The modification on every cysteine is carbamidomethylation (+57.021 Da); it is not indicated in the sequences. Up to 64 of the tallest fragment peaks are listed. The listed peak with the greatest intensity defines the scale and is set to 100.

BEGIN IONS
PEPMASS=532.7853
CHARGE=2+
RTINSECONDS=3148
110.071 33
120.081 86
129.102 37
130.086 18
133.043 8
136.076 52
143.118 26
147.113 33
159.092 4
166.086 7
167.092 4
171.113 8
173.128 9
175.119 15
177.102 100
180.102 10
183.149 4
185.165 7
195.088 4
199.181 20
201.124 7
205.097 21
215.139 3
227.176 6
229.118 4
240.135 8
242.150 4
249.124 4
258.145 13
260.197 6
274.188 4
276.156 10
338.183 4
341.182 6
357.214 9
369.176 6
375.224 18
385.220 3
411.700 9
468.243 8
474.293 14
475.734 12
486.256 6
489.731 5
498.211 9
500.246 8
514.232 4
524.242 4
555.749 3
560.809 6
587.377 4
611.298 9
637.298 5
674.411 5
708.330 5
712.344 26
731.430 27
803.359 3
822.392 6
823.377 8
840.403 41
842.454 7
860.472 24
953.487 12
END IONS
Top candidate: GFEGSIVVEK
Estimated confidence: secure
Other possibilities: none in contention
Formula: C48H77N11O16
Theoretical neutral mass: 1063.5550 Da
Precursor mass error: +1.0 ppm
Share of listed intensity explained: 49%
Cleavages seen: 8 of 9
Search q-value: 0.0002
Precursor neutral mass: 1063.556 Da
Peptide ends: one end was not made by the enzyme
Assigned peaks: 177.10 a2, 120.08 imm F, 129.10 y1-H2O, 147.11 y1, 731.43 y7, 860.47 y8, 205.10 b2, 130.09 y1-NH3, 375.22 y3, 474.29 y4, 258.15 y2-H2O, 276.16 y2, 173.13 internal SI-CO, 357.21 y3-H2O, 201.12 internal SI, 674.41 y6, 229.12 internal VE, 587.38 y5

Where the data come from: Enzyme: trypsin. The instrument was Orbitrap Exploris 480, and the fragmentation method was HCD.